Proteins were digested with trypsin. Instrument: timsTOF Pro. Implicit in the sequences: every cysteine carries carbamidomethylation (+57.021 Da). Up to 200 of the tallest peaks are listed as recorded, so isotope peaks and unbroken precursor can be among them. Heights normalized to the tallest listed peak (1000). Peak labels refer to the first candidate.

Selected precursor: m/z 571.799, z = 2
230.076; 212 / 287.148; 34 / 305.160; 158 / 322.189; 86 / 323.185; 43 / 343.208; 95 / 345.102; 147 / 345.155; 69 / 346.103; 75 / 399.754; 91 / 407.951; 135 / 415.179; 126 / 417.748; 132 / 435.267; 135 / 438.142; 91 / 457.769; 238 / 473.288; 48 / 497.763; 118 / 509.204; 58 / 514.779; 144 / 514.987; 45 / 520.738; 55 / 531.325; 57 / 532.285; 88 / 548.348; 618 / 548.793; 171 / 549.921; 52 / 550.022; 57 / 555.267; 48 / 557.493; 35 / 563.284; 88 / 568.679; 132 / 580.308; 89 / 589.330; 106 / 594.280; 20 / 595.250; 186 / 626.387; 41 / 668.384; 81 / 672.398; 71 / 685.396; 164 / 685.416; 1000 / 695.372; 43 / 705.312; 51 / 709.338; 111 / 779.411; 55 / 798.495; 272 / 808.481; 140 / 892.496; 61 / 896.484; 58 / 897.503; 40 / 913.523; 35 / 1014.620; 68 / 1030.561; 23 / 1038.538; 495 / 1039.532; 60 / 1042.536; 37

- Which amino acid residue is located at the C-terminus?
  Residue: arginine (R).

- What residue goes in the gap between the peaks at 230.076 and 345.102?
  Delta = 115.026; match: aspartate (D) (residue mass 115.027).

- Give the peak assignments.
  y(2) +FR	322.189
y(3) +L	435.267
y(4) +L	548.348
y(5) +H	685.416
y(5) 2+	343.208
y(6) +I	798.495
y(6) 2+	399.754
y(7) +D	913.523
y(8) 2+ +D	514.779
b(2) +ND	230.076
b(3) +D	345.102
b(5) +IH	595.250
y(2)-NH3	305.160
y(4)-NH3	531.325
y(5)-NH3	668.384
y(7)-NH3	896.484
precursor-NH3 2+	563.284
b(3) M+1	346.103

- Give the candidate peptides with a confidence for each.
  1) NDDIHLLFR	almost certain, 99%

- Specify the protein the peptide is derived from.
  Regulatory protein, Fis family (SAMN05444388_10148, A0A1M5FQ55), residues 208 to 216.

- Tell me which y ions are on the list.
  y2, y3, y4, y5, y6, y7 and y8.

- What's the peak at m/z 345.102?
  m/z 345.102 is b(3): the first 3 residues (NDD), charge 1+.

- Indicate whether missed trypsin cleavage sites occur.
  No missed cleavages.